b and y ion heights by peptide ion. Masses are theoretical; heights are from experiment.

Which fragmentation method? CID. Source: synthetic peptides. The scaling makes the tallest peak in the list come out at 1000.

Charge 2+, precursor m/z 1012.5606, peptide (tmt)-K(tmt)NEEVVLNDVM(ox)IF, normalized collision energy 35
426.206 = 20 "y3+"
525.274 = 10 "y4+"
579.350 = 70 "b6++"
587.428 = 10 "b1+"
635.892 = 90 "b7++"
692.914 = 120 "b8++"
701.471 = 20 "b2+"
750.427 = 790 "b9++"
799.961 = 510 "b10++"
830.514 = 40 "b3+"
867.428 = 20 "y7+"
873.479 = 1000 "b11++"
930.021 = 540 "b12++"
959.556 = 50 "b4+"
966.496 = 10 "y8+"
1058.625 = 110 "b5+"
1157.693 = 170 "b6+"
1270.777 = 140 "b7+"
1384.820 = 50 "b8+"
1499.847 = 60 "b9+"
1598.915 = 80 "b10+"

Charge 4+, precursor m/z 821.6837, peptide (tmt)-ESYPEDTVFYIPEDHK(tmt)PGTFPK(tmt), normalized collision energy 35
310.702 = 10 "y3++"
359.213 = 10 "b1+"
376.276 = 80 "y1+"
411.597 = 10 "y7+++"
438.263 = 20 "y6++"
457.283 = 20 "y8+++"
473.328 = 70 "y2+"
495.626 = 30 "y9+++"
570.991 = 160 "y11+++"
608.685 = 50 "y12+++"
609.308 = 90 "b3+"
616.892 = 30 "y7++"
620.397 = 30 "y3+"
663.040 = 40 "y13+++"
685.421 = 120 "y8++"
706.361 = 30 "b4+"
712.063 = 100 "y14+++"
721.445 = 30 "y4+"
742.935 = 70 "y9++"
745.086 = 40 "y15+++"
778.466 = 60 "y5+"
803.739 = 270 "b16+++"
807.456 = 40 "y10++"
835.404 = 50 "b5+"
855.983 = 1000 "y11++"
860.125 = 20 "y18+++"
875.519 = 140 "y6+"
888.779 = 10 "b19+++"
892.476 = 40 "y19+++"
912.525 = 150 "y12++"
937.802 = 70 "b20+++"
950.430 = 30 "b6+"
970.153 = 20 "b21+++"
975.841 = 20 "y21+++"
994.056 = 180 "y13++"
1026.475 = 20 "b15++"
1051.478 = 60 "b7+"
1067.590 = 130 "y14++"
1117.125 = 40 "y15++"
1150.547 = 80 "b8+"
1167.649 = 10 "y16++"
1205.104 = 20 "b16++"
1297.615 = 40 "b9+"
1460.678 = 40 "b10+"
1484.863 = 20 "y9+"
1573.762 = 30 "b11+"

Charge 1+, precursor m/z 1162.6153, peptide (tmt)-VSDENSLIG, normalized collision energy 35
416.271 = 20 "b2+"
531.298 = 230 "b3+"
632.325 = 10 "y6+"
660.340 = 90 "b4+"
774.383 = 120 "b5+"
861.415 = 260 "b6+"
974.499 = 680 "b7+"
1087.583 = 1000 "b8+"

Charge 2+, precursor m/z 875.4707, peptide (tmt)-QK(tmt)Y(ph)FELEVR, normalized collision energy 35
274.187 = 390 "y2+"
358.229 = 90 "b1+"
396.716 = 10 "y6++"
403.230 = 90 "y3+"
516.314 = 400 "y4+"
518.231 = 60 "y7++"
553.296 = 30 "b4++"
617.817 = 160 "b5++"
645.357 = 180 "y5+"
674.359 = 140 "b6++"
696.860 = 120 "y8++"
715.487 = 210 "b2+"
738.881 = 620 "b7++"
788.415 = 610 "b8++"
792.425 = 100 "y6+"
958.516 = 120 "b3+"
1035.455 = 190 "y7+"
1105.585 = 30 "b4+"
1234.627 = 690 "b5+"
1347.711 = 380 "b6+"
1392.713 = 120 "y8+"
1476.754 = 1000 "b7+"
1575.822 = 430 "b8+"